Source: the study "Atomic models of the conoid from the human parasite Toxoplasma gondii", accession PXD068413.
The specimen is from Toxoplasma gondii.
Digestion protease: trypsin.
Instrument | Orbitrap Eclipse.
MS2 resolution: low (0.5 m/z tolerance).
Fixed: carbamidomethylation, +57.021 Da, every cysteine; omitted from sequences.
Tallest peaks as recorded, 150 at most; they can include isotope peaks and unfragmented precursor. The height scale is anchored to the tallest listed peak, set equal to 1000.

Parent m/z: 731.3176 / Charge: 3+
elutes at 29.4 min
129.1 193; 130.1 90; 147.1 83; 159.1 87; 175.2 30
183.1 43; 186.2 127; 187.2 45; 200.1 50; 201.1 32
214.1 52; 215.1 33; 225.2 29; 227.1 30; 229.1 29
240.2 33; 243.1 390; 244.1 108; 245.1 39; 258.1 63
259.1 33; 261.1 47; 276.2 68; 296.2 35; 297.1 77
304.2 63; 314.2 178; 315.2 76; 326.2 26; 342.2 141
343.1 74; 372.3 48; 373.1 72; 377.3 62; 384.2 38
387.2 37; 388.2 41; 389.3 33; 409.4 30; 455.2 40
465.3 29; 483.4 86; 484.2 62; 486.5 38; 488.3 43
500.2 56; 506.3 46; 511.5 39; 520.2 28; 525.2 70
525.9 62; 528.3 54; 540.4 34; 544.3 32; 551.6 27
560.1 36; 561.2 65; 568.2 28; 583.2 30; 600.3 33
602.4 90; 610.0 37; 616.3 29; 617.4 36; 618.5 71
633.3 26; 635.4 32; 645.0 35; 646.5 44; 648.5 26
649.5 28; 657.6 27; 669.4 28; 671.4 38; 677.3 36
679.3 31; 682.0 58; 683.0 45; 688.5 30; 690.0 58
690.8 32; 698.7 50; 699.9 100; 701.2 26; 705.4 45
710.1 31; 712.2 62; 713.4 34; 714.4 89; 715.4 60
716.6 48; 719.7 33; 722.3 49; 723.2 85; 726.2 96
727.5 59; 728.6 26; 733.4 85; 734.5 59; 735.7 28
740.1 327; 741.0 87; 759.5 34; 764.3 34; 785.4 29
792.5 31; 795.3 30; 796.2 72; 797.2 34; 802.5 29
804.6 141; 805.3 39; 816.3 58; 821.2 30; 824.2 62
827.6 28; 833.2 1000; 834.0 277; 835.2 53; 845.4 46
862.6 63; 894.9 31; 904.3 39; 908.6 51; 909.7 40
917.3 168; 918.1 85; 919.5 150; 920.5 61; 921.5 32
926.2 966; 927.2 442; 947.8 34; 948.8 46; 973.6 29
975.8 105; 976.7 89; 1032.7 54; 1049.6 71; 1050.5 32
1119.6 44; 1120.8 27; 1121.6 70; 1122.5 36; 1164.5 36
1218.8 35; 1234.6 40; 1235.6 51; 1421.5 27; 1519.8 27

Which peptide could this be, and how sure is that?
#1 GANVWGEGGEADEREEETEK - 99%

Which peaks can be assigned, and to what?
833.2 is y15^2; 926.2 is y16^2; 243.1 is b3; 740.1 is y13^2; 129.1 is b2; 314.2 is a4; 917.3 is y16-H2O^2 or y16-NH3^2; 342.2 is b4; 804.6 is y14^2; 975.8 is y17^2; 714.4 is b7; 159.1 is imm. W; 147.1 is y1; 1049.6 is y8; 276.2 is y2; 377.3 is y3; 528.3 is b5; 1235.6 is y10; 506.3 is y4; 1164.5 is y9; 764.3 is y6; 635.4 is y5; 1050.5 is y8 13C

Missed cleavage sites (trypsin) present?
The number of missed sites is 1: after R14.

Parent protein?
Uncharacterized protein (TGME49_234270, S8GEH3), residues 635 to 654.

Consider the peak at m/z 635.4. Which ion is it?
The annotation at m/z 635.4 is y5, which stands for the last 5 residues (EETEK), charge 1+.

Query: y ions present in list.
y1, y2, y3, y4, y5, y6, y8, y9, y10, y13, y14, y15, y16 and y17.